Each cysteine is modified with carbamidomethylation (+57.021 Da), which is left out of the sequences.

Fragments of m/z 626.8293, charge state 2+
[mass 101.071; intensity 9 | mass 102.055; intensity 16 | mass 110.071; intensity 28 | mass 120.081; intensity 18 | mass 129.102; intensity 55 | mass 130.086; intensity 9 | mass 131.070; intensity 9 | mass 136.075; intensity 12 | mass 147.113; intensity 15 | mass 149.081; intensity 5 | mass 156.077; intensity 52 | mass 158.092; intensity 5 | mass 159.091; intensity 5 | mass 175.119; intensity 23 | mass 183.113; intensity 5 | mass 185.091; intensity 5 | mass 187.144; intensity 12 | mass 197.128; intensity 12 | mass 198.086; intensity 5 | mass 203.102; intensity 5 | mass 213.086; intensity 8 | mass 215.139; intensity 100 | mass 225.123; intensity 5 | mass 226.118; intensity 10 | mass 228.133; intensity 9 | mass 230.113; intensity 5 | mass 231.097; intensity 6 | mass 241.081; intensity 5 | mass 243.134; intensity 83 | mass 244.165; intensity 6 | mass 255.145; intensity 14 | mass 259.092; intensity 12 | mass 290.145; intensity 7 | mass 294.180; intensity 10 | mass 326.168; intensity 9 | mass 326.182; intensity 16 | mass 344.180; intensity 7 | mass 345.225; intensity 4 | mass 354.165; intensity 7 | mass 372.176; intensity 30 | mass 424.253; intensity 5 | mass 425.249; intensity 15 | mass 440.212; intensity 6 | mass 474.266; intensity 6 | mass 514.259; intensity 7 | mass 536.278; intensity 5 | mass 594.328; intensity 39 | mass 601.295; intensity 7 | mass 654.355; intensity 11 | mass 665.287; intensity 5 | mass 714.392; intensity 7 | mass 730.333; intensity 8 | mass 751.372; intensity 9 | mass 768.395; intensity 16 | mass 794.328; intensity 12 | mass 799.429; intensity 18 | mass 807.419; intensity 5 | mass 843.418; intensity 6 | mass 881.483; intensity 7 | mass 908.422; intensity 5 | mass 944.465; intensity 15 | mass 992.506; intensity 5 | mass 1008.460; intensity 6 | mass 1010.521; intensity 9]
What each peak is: 156.08 = y1 +H | 255.15 = y2 +V | 326.18 = y3 +A | 425.25 = y4 +V | 654.36 = y6 +TQ | 768.40 = y7 +N | 881.48 = y8 +L | 1010.52 = y9 +E | 243.13 = b2 +IE | 372.18 = b3 +E | 536.28 = y5-NH3 | 751.37 = y7-NH3 | 992.51 = y9-H2O | 225.12 = b2-H2O | 354.17 = b3-H2O | 215.14 = a2 | 344.18 = a3 | 228.13 = internal-LN | 230.11 = internal-TQ | 231.10 = internal-EE-CO | 241.08 = internal-EE-H2O | 259.09 = internal-EE | 101.07 = immonium Q | 102.06 = immonium E | 110.07 = immonium H
Plausible peptides:
  IEELNTQVAVH - very strong
Mods: none
Molecular formula: C54H89N15O19
Calculated monoisotopic mass: 1251.6459 Da
Precursor error: -1.5 ppm
Backbone bonds with an ion: 8 of 10
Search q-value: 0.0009
Measured neutral mass: 1251.644 Da
Termini: one end was not made by the enzyme
Order not fixed by the main ion series: I1-E2, T6-Q7

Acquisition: Sample origin: Mus musculus. Experimental condition: strain: Fh1-/- clone 1 cell line; material: cells; genotype: Fh1 knockout; time: 48 hours culture; extract: RIME immunoprecipitation, on-bead tryptic digest. The sample was digested using trypsin. Spectra were acquired by HCD fragmentation; the instrument was Q Exactive HF.